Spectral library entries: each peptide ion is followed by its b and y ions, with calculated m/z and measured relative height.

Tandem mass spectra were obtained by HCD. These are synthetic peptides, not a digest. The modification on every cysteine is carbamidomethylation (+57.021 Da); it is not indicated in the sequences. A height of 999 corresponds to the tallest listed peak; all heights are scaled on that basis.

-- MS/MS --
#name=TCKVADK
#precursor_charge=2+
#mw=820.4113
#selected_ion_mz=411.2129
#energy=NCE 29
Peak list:
picco 147.1128: 609 (y1)
picco 262.0856: 496 (b2)
picco 262.1397: 377 (y2)
picco 280.6738: 53 (y5++)
picco 333.1768: 480 (y3)
picco 360.6891: 766 (y6++)
picco 390.1806: 68 (b3)
picco 432.2453: 670 (y4)
picco 489.2490: 93 (b4)
picco 560.3402: 999 (y5)
picco 720.3709: 303 (y6)

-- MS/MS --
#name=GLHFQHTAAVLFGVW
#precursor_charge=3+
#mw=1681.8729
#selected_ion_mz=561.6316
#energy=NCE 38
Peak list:
picco 171.1128: 21 (b2)
picco 205.0972: 561 (y1)
picco 304.1656: 43 (y2)
picco 308.1717: 55 (b3)
picco 360.6824: 22 (b6++)
picco 361.1870: 19 (y3)
picco 411.2063: 120 (b7++)
picco 446.7249: 408 (b8++)
picco 455.2401: 23 (b4)
picco 482.2434: 999 (b9++)
picco 508.2554: 13 (y4)
picco 531.7776: 362 (b10++)
picco 583.2987: 30 (b5)
picco 588.3196: 69 (b11++)
picco 720.3576: 49 (b6)
picco 821.4053: 21 (b7)
picco 892.4424: 50 (b8)
picco 963.4796: 160 (b9)
picco 1062.5480: 153 (b10)
picco 1175.6320: 45 (b11)
picco 1379.7219: 9 (b13)

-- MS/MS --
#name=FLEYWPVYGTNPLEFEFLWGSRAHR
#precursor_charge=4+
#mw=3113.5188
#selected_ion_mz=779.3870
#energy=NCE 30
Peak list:
picco 175.1190: 140 (y1)
picco 261.1598: 169 (b2)
picco 390.2024: 157 (b3)
picco 553.2657: 71 (b4)
picco 582.3021: 216 (y14+++)
picco 620.3164: 69 (y15+++)
picco 703.3598: 332 (y11++)
picco 739.3450: 195 (b5)
picco 767.8811: 407 (y12++)
picco 792.7343: 69 (y20+++)
picco 824.4232: 148 (y13++)
picco 836.3978: 86 (b6)
picco 872.9495: 999 (y14++)
picco 929.9710: 224 (y15++)
picco 935.4662: 159 (b7)
picco 1009.0056: 310 (y17++)
picco 1090.5372: 574 (y18++)
picco 1188.5978: 127 (y20++)

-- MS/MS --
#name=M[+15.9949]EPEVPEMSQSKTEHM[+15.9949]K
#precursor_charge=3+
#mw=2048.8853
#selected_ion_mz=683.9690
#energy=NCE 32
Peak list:
picco 147.1128: 236 (y1)
picco 277.0853: 420 (b2)
picco 294.1482: 168 (y2)
picco 395.1998: 53 (y6++)
picco 431.2071: 88 (y3)
picco 611.7814: 98 (y10++)
picco 661.2974: 152 (y5)
picco 724.8290: 999 (y12++)
picco 774.3633: 269 (y13++)
picco 789.3923: 65 (y6)
picco 838.8846: 80 (y14++)
picco 876.4244: 110 (y7)
picco 887.4109: 420 (y15++)
picco 1091.5150: 125 (y9)
picco 1222.5554: 121 (y10)
picco 1448.6509: 235 (y12)

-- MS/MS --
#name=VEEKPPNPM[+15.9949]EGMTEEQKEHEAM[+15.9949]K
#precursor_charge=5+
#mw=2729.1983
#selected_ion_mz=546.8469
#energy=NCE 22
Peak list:
picco 229.1183: 601 (b2)
picco 397.7058: 199 (b7++)
picco 425.5276: 34 (y10+++)
picco 459.2101: 165 (y11+++)
picco 508.7451: 85 (y8++)
picco 519.7499: 83 (b9++)
picco 521.8975: 33 (y13+++)
picco 573.2664: 200 (y9++)
picco 612.7819: 120 (b11++)
picco 637.7877: 199 (y10++)
picco 646.2744: 999 (y16+++)
picco 688.3115: 448 (y11++)
picco 748.9905: 362 (y19+++)
picco 753.8318: 80 (y12++)
picco 782.3425: 121 (y13++)
picco 794.4043: 213 (b7)
picco 846.8638: 156 (y14++)

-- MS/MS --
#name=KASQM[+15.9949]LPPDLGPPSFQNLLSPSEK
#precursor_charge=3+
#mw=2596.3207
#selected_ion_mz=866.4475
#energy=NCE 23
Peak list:
picco 147.1128: 107 (y1)
picco 460.2402: 465 (y4)
picco 492.7446: 138 (b9++)
picco 547.2722: 450 (y5)
picco 549.2866: 114 (b10++)
picco 577.7974: 135 (b11++)
picco 626.3237: 185 (b12++)
picco 660.3563: 163 (y6)
picco 674.8501: 48 (b13++)
picco 675.3494: 57 (b6)
picco 718.3661: 47 (b14++)
picco 722.3776: 999 (y13++)
picco 750.8883: 274 (y14++)
picco 772.4022: 259 (b7)
picco 791.9003: 56 (b15++)
picco 807.4303: 114 (y15++)
picco 855.9296: 103 (b16++)
picco 887.4833: 166 (y8)
picco 912.9511: 76 (b17++)
picco 913.4702: 188 (y17++)
picco 969.4931: 113 (b18++)
picco 984.4819: 166 (b9)
picco 1015.5419: 124 (y9)
picco 1069.5511: 113 (b20++)
picco 1097.5659: 209 (b10)
picco 1154.5874: 377 (b11)
picco 1346.6951: 218 (y12)
picco 1348.6930: 109 (b13)

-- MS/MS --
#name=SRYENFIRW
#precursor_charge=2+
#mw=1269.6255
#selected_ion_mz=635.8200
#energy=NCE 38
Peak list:
picco 205.0972: 147 (y1)
picco 244.1404: 278 (b2)
picco 325.6483: 43 (b5++)
picco 361.1983: 232 (y2)
picco 399.1825: 54 (b6++)
picco 407.2037: 34 (b3)
picco 455.7245: 20 (b7++)
picco 474.2823: 154 (y3)
picco 533.7751: 300 (b8++)
picco 536.2463: 369 (b4)
picco 592.3040: 42 (y8++)
picco 621.3508: 237 (y4)
picco 650.2892: 935 (b5)
picco 735.3937: 498 (y5)
picco 797.3577: 999 (b6)
picco 864.4363: 477 (y6)
picco 910.4418: 387 (b7)
picco 1027.4996: 840 (y7)

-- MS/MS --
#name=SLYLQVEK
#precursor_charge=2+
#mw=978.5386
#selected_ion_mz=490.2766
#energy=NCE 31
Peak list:
picco 147.1128: 111 (y1)
picco 201.1234: 299 (b2)
picco 276.1554: 128 (y2)
picco 364.1867: 78 (b3)
picco 375.2238: 224 (y3)
picco 390.2185: 42 (y6++)
picco 503.2824: 199 (y4)
picco 616.3665: 382 (y5)
picco 779.4298: 999 (y6)
picco 892.5139: 17 (y7)

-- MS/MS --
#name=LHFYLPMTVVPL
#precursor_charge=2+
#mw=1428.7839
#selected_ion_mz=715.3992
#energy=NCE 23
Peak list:
picco 229.1547: 999 (y2)
picco 251.1503: 9 (b2)
picco 328.2231: 61 (y3)
picco 398.2187: 10 (b3)
picco 502.2571: 52 (b8++)
picco 551.7913: 82 (b9++)
picco 561.2820: 18 (b4)
picco 601.3256: 60 (b10++)
picco 674.3661: 138 (b5)
picco 756.4324: 15 (y7)
picco 771.4188: 6 (b6)
picco 902.4593: 18 (b7)
picco 1003.5070: 58 (b8)
picco 1102.5754: 192 (b9)
picco 1201.6438: 727 (b10)

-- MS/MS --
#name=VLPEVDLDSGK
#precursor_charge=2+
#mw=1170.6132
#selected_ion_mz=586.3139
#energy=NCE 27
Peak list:
picco 147.1128: 3 (y1)
picco 204.1343: 3 (y2)
picco 213.1598: 67 (b2)
picco 291.1663: 26 (y3)
picco 310.2125: 1 (b3)
picco 406.1932: 8 (y4)
picco 439.2551: 2 (b4)
picco 480.2376: 999 (y9++)
picco 519.2773: 15 (y5)
picco 536.7797: 24 (y10++)
picco 538.3235: 1 (b5)
picco 634.3043: 28 (y6)
picco 733.3727: 69 (y7)
picco 862.4153: 32 (y8)
picco 959.4680: 211 (y9)
picco 1072.5521: 2 (y10)

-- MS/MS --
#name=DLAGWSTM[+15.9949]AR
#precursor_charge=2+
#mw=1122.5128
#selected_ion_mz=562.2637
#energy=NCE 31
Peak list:
picco 175.1190: 60 (y1)
picco 229.1183: 981 (b2)
picco 246.1561: 46 (y2)
picco 300.1554: 244 (b3)
picco 357.1768: 127 (b4)
picco 384.1789: 120 (y6++)
picco 393.1915: 36 (y3)
picco 412.6896: 13 (y7++)
picco 448.2082: 44 (y8++)
picco 494.2391: 206 (y4)
picco 543.2562: 45 (b5)
picco 581.2712: 999 (y5)
picco 630.2882: 12 (b6)
picco 767.3505: 335 (y6)
picco 824.3719: 889 (y7)
picco 895.4091: 634 (y8)

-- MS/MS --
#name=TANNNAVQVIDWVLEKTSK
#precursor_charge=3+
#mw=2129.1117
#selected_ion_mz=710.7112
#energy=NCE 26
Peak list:
picco 147.1128: 62 (y1)
picco 173.0921: 400 (b2)
picco 234.1448: 24 (y2)
picco 287.1350: 25 (b3)
picco 335.1925: 17 (y3)
picco 401.1779: 27 (b4)
picco 463.2875: 51 (y4)
picco 495.7846: 60 (y8++)
picco 515.2208: 26 (b5)
picco 553.2980: 47 (y9++)
picco 592.3301: 55 (y5)
picco 609.8401: 61 (y10++)
picco 659.3743: 30 (y11++)
picco 685.3264: 53 (b7)
picco 723.4036: 194 (y12++)
picco 772.9377: 397 (y13++)
picco 804.4825: 52 (y7)
picco 808.4564: 418 (y14++)
picco 865.4778: 385 (y15++)
picco 912.4534: 51 (b9)
picco 922.4993: 470 (y16++)
picco 979.5208: 999 (y17++)
picco 990.5618: 111 (y8)
picco 1015.0393: 67 (y18++)
picco 1105.5887: 107 (y9)
picco 1218.6729: 54 (y10)

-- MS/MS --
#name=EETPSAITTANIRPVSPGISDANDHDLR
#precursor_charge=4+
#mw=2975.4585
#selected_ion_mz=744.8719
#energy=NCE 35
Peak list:
picco 175.1190: 320 (y1)
picco 219.1101: 49 (y5+++)
picco 259.0925: 405 (b2)
picco 288.2030: 999 (y2)
picco 360.1401: 81 (b3)
picco 403.2299: 53 (y3)
picco 420.7016: 68 (y7++)
picco 540.2889: 520 (y4)
picco 655.3102: 157 (y12++)
picco 655.3158: 157 (y5)
picco 698.8262: 48 (y13++)
picco 750.3805: 53 (y21+++)
picco 769.3588: 175 (y6)
picco 829.3938: 50 (b8)
picco 840.3959: 335 (y7)
picco 874.9374: 55 (y16++)
picco 911.4707: 59 (b18++)
picco 931.4794: 72 (y17++)
picco 955.4228: 142 (y8)
picco 988.5009: 80 (y18++)
picco 1001.4786: 45 (b10)
picco 1024.0194: 174 (y19++)
picco 1042.4548: 296 (y9)
picco 1074.5432: 142 (y20++)
picco 1125.0671: 273 (y21++)
picco 1181.6091: 111 (y22++)
picco 1260.6437: 52 (y24++)
picco 1309.6132: 64 (y12)
picco 1592.7664: 49 (y15)